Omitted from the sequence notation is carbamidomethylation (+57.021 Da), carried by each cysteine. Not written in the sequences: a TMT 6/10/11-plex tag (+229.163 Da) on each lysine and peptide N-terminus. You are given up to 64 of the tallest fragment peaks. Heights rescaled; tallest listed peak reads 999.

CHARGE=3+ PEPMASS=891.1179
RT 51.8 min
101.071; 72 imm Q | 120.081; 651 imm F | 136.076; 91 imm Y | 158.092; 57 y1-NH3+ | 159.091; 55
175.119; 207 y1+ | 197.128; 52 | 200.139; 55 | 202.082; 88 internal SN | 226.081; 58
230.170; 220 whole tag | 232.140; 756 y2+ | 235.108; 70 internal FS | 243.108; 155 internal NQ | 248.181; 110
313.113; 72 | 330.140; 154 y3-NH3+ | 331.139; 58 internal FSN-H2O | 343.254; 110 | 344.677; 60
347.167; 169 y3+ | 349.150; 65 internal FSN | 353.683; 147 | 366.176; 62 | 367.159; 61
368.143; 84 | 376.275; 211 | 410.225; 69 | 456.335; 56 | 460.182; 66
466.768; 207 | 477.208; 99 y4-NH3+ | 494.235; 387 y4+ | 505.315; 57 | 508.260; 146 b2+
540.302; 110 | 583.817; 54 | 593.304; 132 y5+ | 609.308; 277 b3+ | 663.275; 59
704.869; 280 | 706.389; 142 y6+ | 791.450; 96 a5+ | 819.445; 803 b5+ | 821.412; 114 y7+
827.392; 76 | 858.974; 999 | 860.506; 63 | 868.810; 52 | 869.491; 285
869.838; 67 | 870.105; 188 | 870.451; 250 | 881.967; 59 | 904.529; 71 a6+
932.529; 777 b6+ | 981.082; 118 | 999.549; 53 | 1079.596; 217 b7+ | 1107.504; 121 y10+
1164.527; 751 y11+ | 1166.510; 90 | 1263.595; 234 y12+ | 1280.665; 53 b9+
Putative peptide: YDTPIIFSNQVGGNDDLVFDGR (prob. 90%)
Modifications: only the fixed ones; Mass error: +7.1 ppm; Matched intensity: 62%; Bonds covered: 16 of 21; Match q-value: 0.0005; Protein match: Glutamine-dependent NAD(+) synthetase (nadE, A0A6P1ZIT3); Protein's organism: Oceanidesulfovibrio marinus; Residues whose order the peaks leave open: Y1-D2, P4-I5, S8-N9, G13-D15

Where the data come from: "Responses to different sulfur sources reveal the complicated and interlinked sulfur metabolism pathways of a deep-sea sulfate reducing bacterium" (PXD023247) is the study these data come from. Sample: Oceanidesulfovibrio marinus. Sample conditions: run type: fraction series; strain: CS1; material: cells. enzyme=trypsin. Instrument: Q Exactive Plus; fragmentation: HCD.